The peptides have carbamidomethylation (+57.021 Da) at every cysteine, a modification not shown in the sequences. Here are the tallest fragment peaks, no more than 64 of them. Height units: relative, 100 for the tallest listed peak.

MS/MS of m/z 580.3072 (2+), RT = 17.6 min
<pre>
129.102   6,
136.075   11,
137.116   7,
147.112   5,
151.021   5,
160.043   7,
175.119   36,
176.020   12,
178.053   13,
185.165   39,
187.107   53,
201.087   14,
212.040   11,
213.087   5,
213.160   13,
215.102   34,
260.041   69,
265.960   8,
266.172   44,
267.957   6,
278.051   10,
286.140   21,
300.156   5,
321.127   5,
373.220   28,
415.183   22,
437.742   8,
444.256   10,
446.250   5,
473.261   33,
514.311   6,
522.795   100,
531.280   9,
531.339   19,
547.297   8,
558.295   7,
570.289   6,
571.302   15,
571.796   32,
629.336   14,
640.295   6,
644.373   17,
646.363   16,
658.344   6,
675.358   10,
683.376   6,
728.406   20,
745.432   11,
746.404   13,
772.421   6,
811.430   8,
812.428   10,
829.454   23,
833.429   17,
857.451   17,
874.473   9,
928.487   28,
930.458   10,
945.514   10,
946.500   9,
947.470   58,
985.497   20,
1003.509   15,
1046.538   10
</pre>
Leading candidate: DVAEVDTVRR
Probability: 99%
Modified residues: none | Precursor mass error: +0.5 ppm | Cleavages seen: 7 of 9 | Neutral mass: 1158.600 Da | Order not fixed by the main ion series: T7-R9
Peak assignments:
<pre>
129.102   6 (?),
136.075   11 (?),
137.116   7 (?),
147.112   5 (?),
151.021   5 (?),
160.043   7 (?),
175.119   36 (y1),
176.020   12 (?),
178.053   13 (?),
185.165   39 (?),
187.107   53 (a2),
201.087   14 (internal AE),
212.040   11 (?),
213.087   5 (?),
213.160   13 (?),
215.102   34 (b2),
260.041   69 (?),
265.960   8 (?),
266.172   44 (?),
267.957   6 (?),
278.051   10 (?),
286.140   21 (b3),
300.156   5 (internal VAE),
321.127   5 (?),
373.220   28 (y6^2),
415.183   22 (b4),
437.742   8 (y7^2),
444.256   10 (?),
446.250   5 (?),
473.261   33 (y8^2),
514.311   6 (y4-NH3),
522.795   100 (y9^2),
531.280   9 (?),
531.339   19 (y4),
547.297   8 (?),
558.295   7 (?),
570.289   6 (?),
571.302   15 (parent-H2O^2),
571.796   32 (parent-NH3^2),
629.336   14 (y5-NH3),
640.295   6 (?),
644.373   17 (?),
646.363   16 (y5),
658.344   6 (?),
675.358   10 (?),
683.376   6 (?),
728.406   20 (y6-NH3),
745.432   11 (y6),
746.404   13 (?),
772.421   6 (?),
811.430   8 (?),
812.428   10 (?),
829.454   23 (?),
833.429   17 (?),
857.451   17 (y7-NH3),
874.473   9 (y7),
928.487   28 (y8-NH3),
930.458   10 (?),
945.514   10 (y8),
946.500   9 (?),
947.470   58 (?),
985.497   20 (b9),
1003.509   15 (?),
1046.538   10 (?)
</pre>

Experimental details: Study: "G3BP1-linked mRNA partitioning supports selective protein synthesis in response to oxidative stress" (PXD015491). The sample material stems from Homo sapiens. Recorded for this sample: strain: PC-3; material: cells; extract: streptavidin pull-down of APEX-biotinylated proteins; silac mix: light empty-vector APEX control and heavy APEX-G3BP1. Protease for the digest: trypsin. The measurements used Orbitrap Fusion Lumos as the mass spectrometer and HCD for fragmentation.